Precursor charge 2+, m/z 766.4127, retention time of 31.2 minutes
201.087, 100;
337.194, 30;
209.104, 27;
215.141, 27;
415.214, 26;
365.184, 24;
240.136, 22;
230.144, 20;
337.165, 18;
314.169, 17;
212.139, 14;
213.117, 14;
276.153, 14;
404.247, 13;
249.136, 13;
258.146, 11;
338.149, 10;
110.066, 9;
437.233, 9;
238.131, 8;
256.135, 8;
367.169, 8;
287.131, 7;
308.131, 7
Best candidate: AELTKDLEEVKEK (confidence 90%)
Monoisotopic mass: 1530.8141 Da
Precursor mass error: -2.1 ppm
Explained intensity: 40%
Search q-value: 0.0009
Annotated peaks:
201.087, 100 [b2];
337.194, 30 [?];
209.104, 27 [?];
215.141, 27 [?];
415.214, 26 [b4];
365.184, 24 [?];
240.136, 22 [?];
230.144, 20 [?];
337.165, 18 [?];
314.169, 17 [b3];
212.139, 14 [?];
213.117, 14 [?];
276.153, 14 [y2];
404.247, 13 [y3];
249.136, 13 [?];
258.146, 11 [y2-H2O];
338.149, 10 [?];
110.066, 9 [?];
437.233, 9 [?];
238.131, 8 [?];
256.135, 8 [?];
367.169, 8 [?];
287.131, 7 [?];
308.131, 7 [?]

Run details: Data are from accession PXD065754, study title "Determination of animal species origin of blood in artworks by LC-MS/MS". Conditions of this sample: extract: tryptic peptide digest. Proteolysis: trypsin. Source instrument: timsTOF HT.